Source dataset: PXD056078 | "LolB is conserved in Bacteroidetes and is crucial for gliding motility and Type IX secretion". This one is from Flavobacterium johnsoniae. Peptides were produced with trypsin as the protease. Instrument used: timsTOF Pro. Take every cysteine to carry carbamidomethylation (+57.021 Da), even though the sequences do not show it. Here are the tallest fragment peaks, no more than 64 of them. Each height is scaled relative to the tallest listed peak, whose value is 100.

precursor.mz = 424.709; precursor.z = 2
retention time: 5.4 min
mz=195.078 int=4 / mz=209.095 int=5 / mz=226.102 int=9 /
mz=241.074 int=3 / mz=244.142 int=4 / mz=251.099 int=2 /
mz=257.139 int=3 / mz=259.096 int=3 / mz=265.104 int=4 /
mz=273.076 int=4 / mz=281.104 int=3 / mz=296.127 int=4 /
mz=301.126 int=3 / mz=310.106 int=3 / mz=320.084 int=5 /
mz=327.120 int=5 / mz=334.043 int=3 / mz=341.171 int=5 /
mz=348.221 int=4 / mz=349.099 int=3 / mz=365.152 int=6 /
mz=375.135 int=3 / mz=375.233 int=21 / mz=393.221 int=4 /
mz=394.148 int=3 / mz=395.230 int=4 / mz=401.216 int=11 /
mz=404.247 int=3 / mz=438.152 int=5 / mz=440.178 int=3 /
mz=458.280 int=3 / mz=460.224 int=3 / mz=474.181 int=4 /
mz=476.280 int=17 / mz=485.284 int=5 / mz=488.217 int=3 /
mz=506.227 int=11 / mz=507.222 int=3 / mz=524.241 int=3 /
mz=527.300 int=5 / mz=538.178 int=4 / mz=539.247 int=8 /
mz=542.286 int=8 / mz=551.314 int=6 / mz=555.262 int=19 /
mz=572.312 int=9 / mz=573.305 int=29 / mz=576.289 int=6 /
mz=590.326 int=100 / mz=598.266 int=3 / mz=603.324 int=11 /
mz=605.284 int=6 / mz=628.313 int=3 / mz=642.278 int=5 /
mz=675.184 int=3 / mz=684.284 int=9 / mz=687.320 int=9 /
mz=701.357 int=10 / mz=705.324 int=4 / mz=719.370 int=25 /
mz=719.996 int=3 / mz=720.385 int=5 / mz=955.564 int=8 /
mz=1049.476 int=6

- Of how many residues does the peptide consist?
  Its length is 7 residues.

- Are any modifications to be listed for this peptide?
  The answer is no.

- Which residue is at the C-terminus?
  Arginine, written R.

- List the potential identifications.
  EENTISR
Confidence in the match: 95%
Next best: none in contention

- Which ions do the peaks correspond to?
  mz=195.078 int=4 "unassigned" / mz=209.095 int=5 "unassigned" / mz=226.102 int=9 "unassigned" /
mz=241.074 int=3 "unassigned" / mz=244.142 int=4 "y2-H2O" / mz=251.099 int=2 "unassigned" /
mz=257.139 int=3 "unassigned" / mz=259.096 int=3 "b2" / mz=265.104 int=4 "unassigned" /
mz=273.076 int=4 "unassigned" / mz=281.104 int=3 "unassigned" / mz=296.127 int=4 "unassigned" /
mz=301.126 int=3 "unassigned" / mz=310.106 int=3 "unassigned" / mz=320.084 int=5 "unassigned" /
mz=327.120 int=5 "unassigned" / mz=334.043 int=3 "unassigned" / mz=341.171 int=5 "unassigned" /
mz=348.221 int=4 "unassigned" / mz=349.099 int=3 "unassigned" / mz=365.152 int=6 "unassigned" /
mz=375.135 int=3 "unassigned" / mz=375.233 int=21 "y3" / mz=393.221 int=4 "unassigned" /
mz=394.148 int=3 "unassigned" / mz=395.230 int=4 "unassigned" / mz=401.216 int=11 "unassigned" /
mz=404.247 int=3 "unassigned" / mz=438.152 int=5 "unassigned" / mz=440.178 int=3 "unassigned" /
mz=458.280 int=3 "y4-H2O" / mz=460.224 int=3 "unassigned" / mz=474.181 int=4 "b4" /
mz=476.280 int=17 "y4" / mz=485.284 int=5 "unassigned" / mz=488.217 int=3 "unassigned" /
mz=506.227 int=11 "unassigned" / mz=507.222 int=3 "unassigned" / mz=524.241 int=3 "unassigned" /
mz=527.300 int=5 "unassigned" / mz=538.178 int=4 "unassigned" / mz=539.247 int=8 "unassigned" /
mz=542.286 int=8 "unassigned" / mz=551.314 int=6 "unassigned" / mz=555.262 int=19 "unassigned" /
mz=572.312 int=9 "y5-H2O" / mz=573.305 int=29 "y5-NH3" / mz=576.289 int=6 "unassigned" /
mz=590.326 int=100 "y5" / mz=598.266 int=3 "unassigned" / mz=603.324 int=11 "unassigned" /
mz=605.284 int=6 "unassigned" / mz=628.313 int=3 "unassigned" / mz=642.278 int=5 "unassigned" /
mz=675.184 int=3 "unassigned" / mz=684.284 int=9 "unassigned" / mz=687.320 int=9 "unassigned" /
mz=701.357 int=10 "y6-H2O" / mz=705.324 int=4 "unassigned" / mz=719.370 int=25 "y6" /
mz=719.996 int=3 "unassigned" / mz=720.385 int=5 "unassigned" / mz=955.564 int=8 "unassigned" /
mz=1049.476 int=6 "unassigned"